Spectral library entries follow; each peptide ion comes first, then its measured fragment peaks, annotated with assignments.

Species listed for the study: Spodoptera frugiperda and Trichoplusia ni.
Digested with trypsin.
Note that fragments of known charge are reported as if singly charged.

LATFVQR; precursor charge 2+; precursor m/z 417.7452
```text
    110.072	11
    112.051	9
    116.071	6
    119.049	7
    120.081	28 [imm(F)]
    129.102	41
    130.087	25
    136.076	64
    147.044	7
    147.113	36
    157.134	32 [a2]
    158.092	11 [y1-NH3]
    173.129	11
    174.066	92
    175.087	5
    175.119	100 [y1]
    181.097	6
    185.129	16 [b2]
    199.180	6
    201.124	7
    203.066	4
    212.082	4
    215.139	8
    221.128	13
    234.124	6
    240.134	4
    243.133	9
    245.104	17
    249.123	5
    256.072	66
    260.197	25
    269.124	6
    272.172	19
    273.098	16
    286.150	9 [y2-NH3]
    288.203	11
    302.134	26
    303.177	8 [y2]
    338.182	5
    359.266	10
    382.208	9
    387.093	6
    393.224	4
    400.220	6
    401.287	17
    402.246	24 [y3]
    404.121	4
    459.187	5
    474.294	4
    486.162	6
    514.371	11
    549.315	24 [y4]
    555.256	6
    561.325	46
    571.310	6
    573.262	7
    636.347	14
    650.362	44 [y5]
    660.345	7
    703.388	17 [y6-H2O]
    721.400	23 [y6]
    723.378	19
    745.354	13
    831.495	9
```
Confidence in the match: 0.98